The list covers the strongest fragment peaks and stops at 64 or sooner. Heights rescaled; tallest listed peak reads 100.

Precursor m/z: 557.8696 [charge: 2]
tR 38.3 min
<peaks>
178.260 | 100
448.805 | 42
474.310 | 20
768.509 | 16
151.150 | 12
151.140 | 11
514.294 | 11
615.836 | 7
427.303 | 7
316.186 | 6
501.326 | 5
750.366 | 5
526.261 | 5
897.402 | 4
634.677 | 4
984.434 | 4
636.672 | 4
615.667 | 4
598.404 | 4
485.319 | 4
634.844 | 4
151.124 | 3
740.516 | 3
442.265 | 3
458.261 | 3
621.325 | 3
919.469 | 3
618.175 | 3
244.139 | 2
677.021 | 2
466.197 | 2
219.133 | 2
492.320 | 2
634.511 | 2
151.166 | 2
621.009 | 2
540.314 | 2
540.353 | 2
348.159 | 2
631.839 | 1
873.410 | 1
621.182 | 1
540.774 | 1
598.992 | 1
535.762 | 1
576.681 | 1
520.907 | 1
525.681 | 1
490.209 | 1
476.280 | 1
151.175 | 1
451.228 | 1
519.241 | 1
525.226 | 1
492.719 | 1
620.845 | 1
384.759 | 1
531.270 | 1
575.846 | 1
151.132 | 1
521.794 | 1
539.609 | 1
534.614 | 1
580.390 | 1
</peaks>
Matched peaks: y2 at 219.133, b2 at 244.139, b4 at 485.319, b5 at 598.404, b7 at 768.509, b7^2 at 384.759, b8^2 at 448.805, b9^2 at 492.320, b5-H2O at 580.390, a7 at 740.516
Match: SRIKLGLKSL [0.50]; SRIKLGIKSL [0.50]
Observed mass: 1113.725 Da

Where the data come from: Species: Homo sapiens. Sample details: material: brain tumor tissue; clinical group: medulloblastoma; extract: HLA class I immunoprecipitation (W6/32). No protease was added before measurement. Tandem mass spectra were obtained on Orbitrap Fusion Lumos by means of CID fragmentation.